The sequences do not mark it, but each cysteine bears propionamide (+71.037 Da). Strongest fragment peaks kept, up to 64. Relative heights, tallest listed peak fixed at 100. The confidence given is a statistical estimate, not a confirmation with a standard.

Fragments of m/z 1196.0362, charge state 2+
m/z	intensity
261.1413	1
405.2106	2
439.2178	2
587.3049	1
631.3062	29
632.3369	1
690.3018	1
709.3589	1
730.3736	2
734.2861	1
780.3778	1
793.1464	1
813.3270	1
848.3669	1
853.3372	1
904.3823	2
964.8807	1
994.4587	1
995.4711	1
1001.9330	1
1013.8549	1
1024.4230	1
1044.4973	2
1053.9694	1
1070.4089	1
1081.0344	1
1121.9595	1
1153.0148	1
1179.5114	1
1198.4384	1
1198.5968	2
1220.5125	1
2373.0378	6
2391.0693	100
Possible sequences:
* QTSCQDGLSQDLNEAVPETER: 90%
Modifications: only the fixed ones | Molecular formula: C95H155N29O41S | Precursor error: -3.2 ppm | Share of listed intensity explained: 78% | Bond coverage: 6 of 20 | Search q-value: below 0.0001 | Protein match: Neurabin-1 (PPP1R9A, Q9ULJ8) | Position in protein: 857-877 | Taxon: Homo sapiens | Neutral mass: 2390.058 Da | Residues whose order the peaks leave open: Q1-D6, G7-L8, S9-L12, N13-A15, P17-E18, T19-R21
Marked peaks:
405.2106 y3
631.3062 y5
730.3736 y6
734.2861 b6
904.3823 b8
1044.4973 y9
2391.0693 prec

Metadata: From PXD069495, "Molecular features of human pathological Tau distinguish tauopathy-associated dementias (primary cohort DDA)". The sample was taken from Homo sapiens. The sample: material: cerebral cortex; clinical group: chronic traumatic encephalopathy; extract: sarkosyl-insoluble fraction. The proteins had been digested by trypsin. Spectra from timsTOF Pro.